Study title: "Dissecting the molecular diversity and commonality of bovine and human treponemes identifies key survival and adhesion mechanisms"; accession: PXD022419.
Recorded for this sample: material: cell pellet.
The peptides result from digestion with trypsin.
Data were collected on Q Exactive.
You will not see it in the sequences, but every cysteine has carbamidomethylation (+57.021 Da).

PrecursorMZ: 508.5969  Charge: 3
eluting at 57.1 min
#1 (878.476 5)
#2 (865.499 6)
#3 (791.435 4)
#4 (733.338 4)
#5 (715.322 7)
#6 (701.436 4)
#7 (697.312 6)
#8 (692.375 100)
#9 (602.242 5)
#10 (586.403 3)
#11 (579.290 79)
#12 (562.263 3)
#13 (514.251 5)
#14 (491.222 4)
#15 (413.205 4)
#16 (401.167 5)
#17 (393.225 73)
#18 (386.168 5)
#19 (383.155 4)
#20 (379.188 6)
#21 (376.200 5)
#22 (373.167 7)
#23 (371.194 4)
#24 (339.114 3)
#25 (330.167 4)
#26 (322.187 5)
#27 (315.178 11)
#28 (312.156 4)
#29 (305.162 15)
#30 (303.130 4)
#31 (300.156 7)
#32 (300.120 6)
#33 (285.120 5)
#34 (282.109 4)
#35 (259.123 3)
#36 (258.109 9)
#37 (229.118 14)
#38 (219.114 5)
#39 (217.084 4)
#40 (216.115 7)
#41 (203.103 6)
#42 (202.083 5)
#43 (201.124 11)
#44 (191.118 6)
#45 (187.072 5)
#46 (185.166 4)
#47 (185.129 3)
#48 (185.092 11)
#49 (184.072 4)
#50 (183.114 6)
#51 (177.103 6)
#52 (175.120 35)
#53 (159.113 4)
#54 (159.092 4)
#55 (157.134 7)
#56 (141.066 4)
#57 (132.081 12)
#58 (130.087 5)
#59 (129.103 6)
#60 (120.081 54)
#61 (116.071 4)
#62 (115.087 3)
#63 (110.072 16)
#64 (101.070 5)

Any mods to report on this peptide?
Negative.

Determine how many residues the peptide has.
Its length is 14 residues.

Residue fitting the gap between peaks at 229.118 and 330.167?
Peak-to-peak difference 101.049; matches threonine (T), residue mass 101.048.

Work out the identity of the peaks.
y6 692.375
y5 579.290
y3 393.225
Imm-F 120.081
y1 175.120
y2-NH3 305.162
b2 229.118
int(TT-H2O) 185.092
a2 201.124
int(ADA) 258.109
int(IA-CO) 157.134
int(IAD) 300.156
b7-H2O 715.322
int(TT) 203.103
int(AF-CO) 191.118
int(AF) 219.114
y3-NH3 376.200
int(TNS-H2O) 285.120
int(AD) 187.072
y8 878.476
int(NS) 202.083
y2 322.187
b5-H2O 514.251
b7 733.338
int(TNS) 303.130
y4-NH3 491.222
b3-H2O 312.156
b3 330.167
b4-H2O 413.205
y7 791.435
int(DT) 217.084
int(IADA) 371.194
int(NS-H2O) 184.072
int(IA) 185.129
y5-NH3 562.263

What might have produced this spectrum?
1. IDTTTNSVIADAFR (confidence 0.99)